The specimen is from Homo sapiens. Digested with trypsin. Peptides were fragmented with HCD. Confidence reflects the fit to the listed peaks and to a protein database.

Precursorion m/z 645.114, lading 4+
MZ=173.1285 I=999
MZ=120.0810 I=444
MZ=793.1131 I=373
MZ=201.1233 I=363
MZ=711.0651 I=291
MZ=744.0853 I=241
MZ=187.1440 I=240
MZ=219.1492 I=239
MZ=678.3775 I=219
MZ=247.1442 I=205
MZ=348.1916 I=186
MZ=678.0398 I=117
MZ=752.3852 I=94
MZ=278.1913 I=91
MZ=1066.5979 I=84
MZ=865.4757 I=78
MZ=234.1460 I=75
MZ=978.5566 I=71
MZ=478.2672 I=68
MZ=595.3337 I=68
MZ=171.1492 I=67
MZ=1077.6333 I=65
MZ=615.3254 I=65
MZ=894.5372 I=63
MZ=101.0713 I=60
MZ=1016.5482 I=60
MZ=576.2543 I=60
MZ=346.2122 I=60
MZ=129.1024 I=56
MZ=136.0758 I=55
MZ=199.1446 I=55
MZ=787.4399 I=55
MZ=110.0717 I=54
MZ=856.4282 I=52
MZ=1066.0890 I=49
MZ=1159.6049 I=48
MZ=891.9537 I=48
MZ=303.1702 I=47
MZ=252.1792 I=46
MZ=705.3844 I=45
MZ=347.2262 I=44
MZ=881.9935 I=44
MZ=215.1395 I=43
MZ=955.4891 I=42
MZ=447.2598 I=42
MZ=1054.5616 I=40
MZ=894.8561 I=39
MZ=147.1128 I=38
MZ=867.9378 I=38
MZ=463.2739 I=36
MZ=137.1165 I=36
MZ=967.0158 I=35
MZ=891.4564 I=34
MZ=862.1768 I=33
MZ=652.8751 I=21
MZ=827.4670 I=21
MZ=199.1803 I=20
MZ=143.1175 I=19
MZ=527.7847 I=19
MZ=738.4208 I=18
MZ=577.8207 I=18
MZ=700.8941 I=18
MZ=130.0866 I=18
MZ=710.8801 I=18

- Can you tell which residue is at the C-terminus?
  Lysine, K.

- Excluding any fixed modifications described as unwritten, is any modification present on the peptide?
  Negative.

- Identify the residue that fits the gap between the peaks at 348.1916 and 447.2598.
  Peak-to-peak difference 99.0682; matches valine (V), residue mass 99.0684.

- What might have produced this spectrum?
  SLFVVVGDRGKDQVVILHHMLSK
ID confidence: very strong, 99%

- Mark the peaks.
  101.0713 -> imm(Q); 110.0717 -> imm(H); 120.0810 -> imm(F); 129.1024 -> y1-H2O; 130.0866 -> y1-NH3; 147.1128 -> y1; 171.1492 -> internal VV-CO; 173.1285 -> a2; 199.1446 -> internal VV; 201.1233 -> b2; 219.1492 -> internal FV-CO; 234.1460 -> y2; 247.1442 -> internal FV; 346.2122 -> internal FVV; 347.2262 -> y3; 348.1916 -> b3; 447.2598 -> b4; 478.2672 -> y4; 615.3254 -> y5; 652.8751 -> y11(2+); 678.0398 -> y18(3+); 678.3775 -> y18(3+) 13C; 711.0651 -> y19(3+); 744.0853 -> y20(3+); 752.3852 -> y6; 793.1131 -> y21(3+); 865.4757 -> y7; 967.0158 -> y17(2+); 978.5566 -> y8; 1016.5482 -> y18(2+); 1066.0890 -> y19(2+); 1066.5979 -> y19(2+) 13C; 1077.6333 -> y9

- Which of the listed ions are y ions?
  y1, y2, y3, y4, y5, y6, y7, y8, y9, y11, y17, y18, y19, y20 and y21.